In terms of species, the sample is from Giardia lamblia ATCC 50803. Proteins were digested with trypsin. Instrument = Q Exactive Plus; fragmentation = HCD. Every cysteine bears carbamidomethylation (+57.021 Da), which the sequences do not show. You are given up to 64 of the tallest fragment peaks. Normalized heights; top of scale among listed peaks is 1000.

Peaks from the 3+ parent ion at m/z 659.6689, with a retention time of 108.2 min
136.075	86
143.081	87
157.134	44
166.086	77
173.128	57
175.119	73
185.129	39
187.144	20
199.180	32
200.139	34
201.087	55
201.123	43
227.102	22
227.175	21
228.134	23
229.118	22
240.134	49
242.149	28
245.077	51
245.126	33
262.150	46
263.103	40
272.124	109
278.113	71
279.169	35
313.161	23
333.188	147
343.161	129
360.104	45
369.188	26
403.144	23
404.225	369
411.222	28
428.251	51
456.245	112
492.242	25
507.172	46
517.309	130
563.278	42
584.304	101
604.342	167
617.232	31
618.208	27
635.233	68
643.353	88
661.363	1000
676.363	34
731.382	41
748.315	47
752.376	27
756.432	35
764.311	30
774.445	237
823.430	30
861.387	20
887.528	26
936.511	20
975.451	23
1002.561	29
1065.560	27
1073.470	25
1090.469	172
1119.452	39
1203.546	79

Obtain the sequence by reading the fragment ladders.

A neutral mass of 1975.985 Da follows from the precursor at m/z 659.6689 with charge 3+.

We read the y series from the C-terminus, starting from water plus a proton (19.018):
y1 175.119: +156.101 = R
y2 262.150: +87.031 = S
y3 333.188: +71.038 = A
y4 404.225: +71.037 = A
y5 517.309: +113.084 = L/I
y6 604.342: +87.033 = S
y7 661.363: +57.021 = G
y8 774.445: +113.082 = L/I
y9 887.528: +113.083 = L/I
y10 1002.561: +115.033 = D
Interval from the last y ion to the full peptide (MH+): 974.43 = an unread stretch

Here is the b series, read from the N-terminus and starting from a proton (1.007):
b2 143.081: +142.074 = a mass that would fit A + A
b3 272.124: +129.043 = E
b4 343.161: +71.037 = A
b5 456.245: +113.084 = L/I
b6 584.304: +128.059 = Q
b 1090.469: +506.165 = an unread stretch
b 1203.546: +113.077 = L/I

From b 584.304, y 1002.561 and the neutral mass: 391.13 = an unread stretch

Combined: [142.074]EALQ[391.13]DLLGSLAASR. These steps give only the mass of each gap. Each L may be isoleucine.

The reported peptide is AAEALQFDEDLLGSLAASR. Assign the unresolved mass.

AA accounts for the 142.074 gap (calc. 142.074).
FDE accounts for the 391.13 gap (calc. 391.138).
Peptide mass: 1975.985 Da (calculated).

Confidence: confident
Explained peaks: 175.119 -> y1, 262.150 -> y2, 333.188 -> y3, 404.225 -> y4, 517.309 -> y5, 604.342 -> y6, 661.363 -> y7, 774.445 -> y8, 887.528 -> y9, 1002.561 -> y10, 143.081 -> b2, 272.124 -> b3, 343.161 -> b4, 456.245 -> b5, 584.304 -> b6, 1090.469 -> b10, 1203.546 -> b11, 245.126 -> y2-NH3, 643.353 -> y7-H2O, 756.432 -> y8-H2O, 752.376 -> y14-H2O^2, 428.251 -> a5, 157.134 -> internal AL-CO, 173.128 -> internal SL-CO, 185.129 -> internal AL, 199.180 -> internal LL-CO, 201.087 -> internal AE, 201.123 -> internal SL, 227.175 -> internal LL, 229.118 -> internal DL, 242.149 -> internal LQ, 245.077 -> internal DE, 263.103 -> internal FD, 360.104 -> internal DED, 507.172 -> internal FDED